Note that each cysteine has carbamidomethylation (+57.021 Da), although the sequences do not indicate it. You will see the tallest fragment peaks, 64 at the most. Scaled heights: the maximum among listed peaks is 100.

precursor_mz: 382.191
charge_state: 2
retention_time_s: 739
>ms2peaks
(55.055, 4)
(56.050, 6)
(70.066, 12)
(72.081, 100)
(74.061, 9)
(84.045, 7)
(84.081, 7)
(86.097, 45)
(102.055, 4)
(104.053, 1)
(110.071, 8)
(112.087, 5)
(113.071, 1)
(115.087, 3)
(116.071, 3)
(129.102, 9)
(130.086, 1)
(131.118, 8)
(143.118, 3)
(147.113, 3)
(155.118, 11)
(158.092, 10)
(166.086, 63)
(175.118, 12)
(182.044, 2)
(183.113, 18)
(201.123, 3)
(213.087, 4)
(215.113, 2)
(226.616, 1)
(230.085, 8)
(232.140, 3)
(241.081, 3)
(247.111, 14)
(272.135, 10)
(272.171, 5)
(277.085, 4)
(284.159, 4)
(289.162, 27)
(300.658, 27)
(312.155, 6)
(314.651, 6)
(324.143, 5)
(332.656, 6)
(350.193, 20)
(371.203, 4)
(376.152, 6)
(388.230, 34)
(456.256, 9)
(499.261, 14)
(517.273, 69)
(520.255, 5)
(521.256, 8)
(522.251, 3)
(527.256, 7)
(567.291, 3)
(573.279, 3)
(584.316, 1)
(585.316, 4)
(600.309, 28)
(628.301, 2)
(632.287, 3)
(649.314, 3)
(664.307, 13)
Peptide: VM[Oxidation]EVGGR
P(correct): 0.99
Formula: C30H54N10O11S | Matched intensity: 61% | Measured neutral mass: 762.367 Da | Residues whose order the peaks leave open: none
Annotated peaks:
V immonium	72.081
y5	517.273
y4	388.230
y6-CH4SO	600.309
y6-CH4SO 2+	300.658
y3	289.162
p-CH4SO 2+	350.193
b2-CH4SO	183.113
y5-H2O	499.261
b2	247.111
y6	664.307
y1	175.118
y1-NH3	158.092
y3-NH3	272.135
E-H2O immonium	84.045
b3	376.152
y6 2+	332.656
b3-CH4SO	312.155
y6-NH3 2+	324.143
R-NH3 immonium	112.087
E immonium	102.055
internal M[Oxidation]E	277.085
y4-NH3	371.203
y2	232.140
y2-NH3	215.113
M immonium	104.053

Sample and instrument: Sample organism: Mytilus edulis. Conditions of this sample: material: digestive gland mitochondria; extract: phosphoprotein enrichment; treatment: normoxic control. Proteins were subjected to digestion with trypsin. The experiment used Q Exactive as its mass spectrometer.